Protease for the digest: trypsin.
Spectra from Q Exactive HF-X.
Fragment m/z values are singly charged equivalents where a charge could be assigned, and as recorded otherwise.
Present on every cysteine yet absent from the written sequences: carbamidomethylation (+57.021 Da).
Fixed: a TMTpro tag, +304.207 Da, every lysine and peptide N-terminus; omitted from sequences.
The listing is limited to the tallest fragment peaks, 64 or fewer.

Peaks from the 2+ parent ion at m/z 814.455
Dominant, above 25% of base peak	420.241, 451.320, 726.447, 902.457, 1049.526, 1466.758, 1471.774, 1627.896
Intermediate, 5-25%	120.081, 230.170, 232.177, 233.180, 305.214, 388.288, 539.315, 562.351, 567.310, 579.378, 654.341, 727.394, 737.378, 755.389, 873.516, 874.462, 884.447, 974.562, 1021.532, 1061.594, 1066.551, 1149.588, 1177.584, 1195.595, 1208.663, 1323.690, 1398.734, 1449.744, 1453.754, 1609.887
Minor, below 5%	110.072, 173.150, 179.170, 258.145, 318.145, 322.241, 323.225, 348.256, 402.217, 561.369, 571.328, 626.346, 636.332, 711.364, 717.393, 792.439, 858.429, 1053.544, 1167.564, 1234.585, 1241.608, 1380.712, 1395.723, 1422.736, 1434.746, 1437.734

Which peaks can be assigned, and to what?
y1 +K = 451.320; y2 +Q = 579.378; y3 +F = 726.447; y4 +F = 873.516; y5 +T = 974.562; y6 +S = 1061.594; y7 +F = 1208.663; b1 +D = 420.241; b2 +F = 567.310; b3 +S = 654.341; b4 +T = 755.389; b5 +F = 902.457; b6 +F = 1049.526; b7 +Q = 1177.584; y2-H2O = 561.369; y2-NH3 = 562.351; b3-H2O = 636.332; b4-H2O = 737.378; b5-H2O = 884.447; a2 = 539.315; a3 = 626.346; a4 = 727.394; a5 = 874.462; a6 = 1021.532; a7 = 1149.588; prec = 1627.896; imm F = 120.081; tag ion = 305.214

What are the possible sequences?
DFSTFFQK (99%)

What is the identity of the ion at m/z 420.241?
m/z: 420.241 | Ion: b1 | Description: the first residue (D), charge 1+